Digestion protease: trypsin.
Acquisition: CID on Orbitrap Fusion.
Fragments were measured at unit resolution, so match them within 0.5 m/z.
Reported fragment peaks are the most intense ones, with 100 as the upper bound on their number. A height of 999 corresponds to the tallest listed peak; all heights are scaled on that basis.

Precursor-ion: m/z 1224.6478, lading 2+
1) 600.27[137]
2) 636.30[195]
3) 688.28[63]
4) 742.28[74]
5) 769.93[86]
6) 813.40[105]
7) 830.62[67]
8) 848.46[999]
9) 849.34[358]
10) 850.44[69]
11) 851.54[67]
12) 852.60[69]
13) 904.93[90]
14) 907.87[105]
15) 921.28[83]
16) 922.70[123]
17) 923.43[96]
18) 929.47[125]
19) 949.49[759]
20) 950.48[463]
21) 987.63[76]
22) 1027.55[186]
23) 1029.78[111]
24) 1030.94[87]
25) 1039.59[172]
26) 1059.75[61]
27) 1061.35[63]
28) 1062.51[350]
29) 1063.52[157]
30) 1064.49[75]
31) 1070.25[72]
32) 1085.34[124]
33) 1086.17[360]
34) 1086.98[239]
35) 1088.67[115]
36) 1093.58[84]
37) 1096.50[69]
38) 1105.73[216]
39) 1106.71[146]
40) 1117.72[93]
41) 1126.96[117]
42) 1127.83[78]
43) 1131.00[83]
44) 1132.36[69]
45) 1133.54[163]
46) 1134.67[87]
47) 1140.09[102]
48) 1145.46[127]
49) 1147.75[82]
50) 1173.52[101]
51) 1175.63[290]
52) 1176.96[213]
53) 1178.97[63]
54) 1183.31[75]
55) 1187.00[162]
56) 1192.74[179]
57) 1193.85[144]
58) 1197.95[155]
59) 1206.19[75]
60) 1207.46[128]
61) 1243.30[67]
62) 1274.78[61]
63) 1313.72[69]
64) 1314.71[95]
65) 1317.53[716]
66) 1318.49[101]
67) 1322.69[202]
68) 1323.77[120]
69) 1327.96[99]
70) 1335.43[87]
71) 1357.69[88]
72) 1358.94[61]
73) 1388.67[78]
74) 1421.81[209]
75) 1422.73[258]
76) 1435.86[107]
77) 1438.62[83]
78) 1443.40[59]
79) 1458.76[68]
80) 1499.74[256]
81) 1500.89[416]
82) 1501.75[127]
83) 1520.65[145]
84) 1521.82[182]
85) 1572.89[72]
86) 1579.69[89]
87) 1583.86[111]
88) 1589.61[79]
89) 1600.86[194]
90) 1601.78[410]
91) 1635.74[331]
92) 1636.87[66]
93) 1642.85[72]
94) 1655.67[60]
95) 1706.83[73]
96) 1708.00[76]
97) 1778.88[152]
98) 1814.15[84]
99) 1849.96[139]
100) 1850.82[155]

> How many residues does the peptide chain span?
The peptide is 23 residues long.

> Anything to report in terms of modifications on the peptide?
Yes, the peptide is modified: oxidation on M13.

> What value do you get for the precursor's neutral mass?
Subtract 1.00728 from the m/z and multiply the result by 2: 2447.281 Da.

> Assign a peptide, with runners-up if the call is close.
SVKDAVAAADVVM[+15.9949]ILTPDEFQGR (99%)

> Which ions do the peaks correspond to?
636.30 (y5), 848.46 (y7), 949.49 (y8), 1062.51 (y9), 1175.63 (y10), 1322.69 (y11), 1421.81 (y12), 1520.65 (y13), 1635.74 (y14), 1706.83 (y15), 600.27 (b6), 742.28 (b8), 813.40 (b9), 1027.55 (b11), 1499.74 (b15), 1600.86 (b16), 1583.86 (b16-NH3), 1572.89 (a16), 849.34 (y7 M+1), 950.48 (y8 M+1), 1063.52 (y9 M+1), 1323.77 (y11 M+1), 1636.87 (y14 M+1), 1708.00 (y15 M+1)

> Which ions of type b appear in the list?
b6, b8, b9, b11, b15 and b16.

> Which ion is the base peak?
For m/z 848.46, the assignment is y7: the last 7 residues (PDEFQGR), charge 1+.

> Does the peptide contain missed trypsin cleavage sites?
1, after K3.